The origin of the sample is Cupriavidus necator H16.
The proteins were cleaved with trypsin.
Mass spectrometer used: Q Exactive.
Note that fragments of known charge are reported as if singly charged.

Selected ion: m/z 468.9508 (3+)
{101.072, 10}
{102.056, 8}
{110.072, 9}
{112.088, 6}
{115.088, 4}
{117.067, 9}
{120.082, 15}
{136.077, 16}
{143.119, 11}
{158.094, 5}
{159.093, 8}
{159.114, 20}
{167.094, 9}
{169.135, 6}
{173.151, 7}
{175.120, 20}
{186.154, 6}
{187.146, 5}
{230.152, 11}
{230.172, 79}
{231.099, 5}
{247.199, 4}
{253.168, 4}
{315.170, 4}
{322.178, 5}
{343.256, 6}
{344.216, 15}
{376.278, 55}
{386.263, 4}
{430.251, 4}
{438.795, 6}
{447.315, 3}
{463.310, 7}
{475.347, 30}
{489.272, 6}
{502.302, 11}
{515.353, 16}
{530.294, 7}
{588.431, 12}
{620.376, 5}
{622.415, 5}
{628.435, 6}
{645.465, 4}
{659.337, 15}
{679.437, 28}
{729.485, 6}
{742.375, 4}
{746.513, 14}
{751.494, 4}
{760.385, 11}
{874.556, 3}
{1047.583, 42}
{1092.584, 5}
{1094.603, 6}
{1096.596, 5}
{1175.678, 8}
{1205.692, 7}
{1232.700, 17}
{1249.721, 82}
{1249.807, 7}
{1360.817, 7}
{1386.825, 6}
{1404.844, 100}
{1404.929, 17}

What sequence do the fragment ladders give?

The 3+ precursor ion, m/z 468.9508, has neutral mass 1403.831 Da.

Here is the y series, read from the C-terminus and starting from water plus a proton (19.018):
y1 376.278: +357.260 = K(+229.16)
y3 645.465: +269.187 = perhaps L/I + R (order unknown)
y4 746.513: +101.048 = T
Gap between the last y ion and the whole peptide (MH+): 658.32 = a gap, not read here

b-ion ladder, read starting at the N-terminus, from a single proton (1.007):
b1 344.216: +343.209 = N with the terminal +229.16
b2 530.294: +186.078 = W
b3 659.337: +129.043 = E
b4 760.385: +101.048 = T
Gap between the last b ion and the whole peptide (MH+, less water): 626.44 = a gap, not read here

These singly charged ions give only part of the sequence: (tmt)-NWET(269.187 Da)K(tmt).

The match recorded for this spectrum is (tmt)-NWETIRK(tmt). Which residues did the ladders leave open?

IR weighs 269.185, for the gap of 269.187.
Calculated mass 1403.829 Da; observed 1403.831 Da.

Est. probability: 99%
Labelled peaks:
parent 1404.844
tag ion 230.172
y1 376.278
y2-NH3 515.353
b3 659.337
b1 344.216
y4 746.513
b4 760.385
a2 502.302
immonium E 102.056
immonium W 159.093
b2 530.294
immonium R-NH3 112.088
y3-NH3 628.435
y4-NH3 729.485
b4-H2O 742.375
y3 645.465